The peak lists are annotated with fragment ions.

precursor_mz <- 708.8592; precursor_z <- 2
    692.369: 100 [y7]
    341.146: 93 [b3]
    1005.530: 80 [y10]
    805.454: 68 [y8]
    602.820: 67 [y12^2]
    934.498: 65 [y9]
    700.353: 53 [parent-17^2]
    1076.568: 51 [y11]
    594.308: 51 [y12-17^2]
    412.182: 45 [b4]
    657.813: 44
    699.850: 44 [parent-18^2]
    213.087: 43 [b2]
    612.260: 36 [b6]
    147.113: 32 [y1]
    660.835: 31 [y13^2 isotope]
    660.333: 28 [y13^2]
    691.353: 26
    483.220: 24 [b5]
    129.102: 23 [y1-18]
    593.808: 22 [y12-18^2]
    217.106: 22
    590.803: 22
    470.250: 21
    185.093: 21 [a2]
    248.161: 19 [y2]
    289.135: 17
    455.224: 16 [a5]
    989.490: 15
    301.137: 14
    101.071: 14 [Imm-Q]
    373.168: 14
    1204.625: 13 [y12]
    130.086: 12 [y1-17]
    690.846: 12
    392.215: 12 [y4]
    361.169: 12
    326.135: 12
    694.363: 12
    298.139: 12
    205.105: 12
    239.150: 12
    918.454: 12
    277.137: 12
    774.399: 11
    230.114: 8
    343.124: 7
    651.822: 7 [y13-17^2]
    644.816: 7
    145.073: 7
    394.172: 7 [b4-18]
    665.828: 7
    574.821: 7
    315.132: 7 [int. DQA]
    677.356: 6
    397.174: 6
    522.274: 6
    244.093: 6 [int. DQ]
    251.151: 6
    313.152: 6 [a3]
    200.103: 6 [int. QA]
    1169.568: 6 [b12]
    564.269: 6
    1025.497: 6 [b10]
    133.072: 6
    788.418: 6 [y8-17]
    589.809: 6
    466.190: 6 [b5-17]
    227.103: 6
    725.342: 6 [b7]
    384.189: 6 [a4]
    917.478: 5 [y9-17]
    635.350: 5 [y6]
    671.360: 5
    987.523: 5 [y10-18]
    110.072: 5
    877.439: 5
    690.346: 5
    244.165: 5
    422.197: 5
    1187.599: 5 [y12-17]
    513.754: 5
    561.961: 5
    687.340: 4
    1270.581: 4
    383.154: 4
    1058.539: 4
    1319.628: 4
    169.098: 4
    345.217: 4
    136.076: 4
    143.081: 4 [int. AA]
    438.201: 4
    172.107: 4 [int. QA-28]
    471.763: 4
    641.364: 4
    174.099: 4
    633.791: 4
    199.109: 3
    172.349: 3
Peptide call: PDQAAEIGSRGSTK
Certainty: 99%
Modified residues: none
Chemical formula: C57H97N19O23
Backbone bonds with an ion: 11 of 13
Protein: Mitochondrial import inner membrane translocase subunit TIM50 (TIMM50, Q3ZCQ8)
Position in protein: 34-47
Protein's organism: Homo sapiens

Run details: In terms of species, the sample is from Homo sapiens. Sample details: material: colorectal tissue, microdissected cells (FFPE); clinical group: adenoma. Fragmented by HCD.